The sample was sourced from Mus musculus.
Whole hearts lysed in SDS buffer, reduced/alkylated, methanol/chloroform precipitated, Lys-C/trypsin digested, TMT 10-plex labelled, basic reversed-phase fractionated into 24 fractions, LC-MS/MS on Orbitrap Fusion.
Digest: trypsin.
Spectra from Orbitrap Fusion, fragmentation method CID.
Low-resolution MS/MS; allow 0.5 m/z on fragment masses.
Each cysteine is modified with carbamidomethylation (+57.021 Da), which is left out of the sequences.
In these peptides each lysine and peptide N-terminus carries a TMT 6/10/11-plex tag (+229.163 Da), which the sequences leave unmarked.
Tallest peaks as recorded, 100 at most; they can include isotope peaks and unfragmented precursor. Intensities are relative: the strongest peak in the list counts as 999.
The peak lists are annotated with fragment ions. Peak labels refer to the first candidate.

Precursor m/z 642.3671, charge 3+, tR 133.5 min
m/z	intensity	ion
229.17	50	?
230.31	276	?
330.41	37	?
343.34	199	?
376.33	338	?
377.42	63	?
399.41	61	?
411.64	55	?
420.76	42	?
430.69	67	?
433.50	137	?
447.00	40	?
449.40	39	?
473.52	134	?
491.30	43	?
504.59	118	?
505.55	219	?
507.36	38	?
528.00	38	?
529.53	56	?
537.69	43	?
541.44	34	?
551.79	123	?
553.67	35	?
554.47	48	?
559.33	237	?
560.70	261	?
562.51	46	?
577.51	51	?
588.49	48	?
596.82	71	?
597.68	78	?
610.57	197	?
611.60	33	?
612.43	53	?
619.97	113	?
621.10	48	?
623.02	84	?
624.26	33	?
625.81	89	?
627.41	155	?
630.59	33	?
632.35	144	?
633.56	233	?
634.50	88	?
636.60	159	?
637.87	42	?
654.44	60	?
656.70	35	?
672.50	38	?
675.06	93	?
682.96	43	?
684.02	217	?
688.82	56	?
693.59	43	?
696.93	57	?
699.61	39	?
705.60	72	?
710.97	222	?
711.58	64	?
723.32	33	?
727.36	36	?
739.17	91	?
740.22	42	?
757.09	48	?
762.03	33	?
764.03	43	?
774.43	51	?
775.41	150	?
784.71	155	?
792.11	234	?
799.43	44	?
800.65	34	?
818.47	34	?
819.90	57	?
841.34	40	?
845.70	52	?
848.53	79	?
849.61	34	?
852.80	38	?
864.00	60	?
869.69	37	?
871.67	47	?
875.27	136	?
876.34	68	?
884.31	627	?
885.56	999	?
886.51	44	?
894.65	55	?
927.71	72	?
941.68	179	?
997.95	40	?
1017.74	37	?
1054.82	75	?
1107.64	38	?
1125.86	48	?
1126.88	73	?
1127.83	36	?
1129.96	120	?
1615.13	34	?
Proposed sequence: no confident match
Precursor neutral mass: 1924.079 Da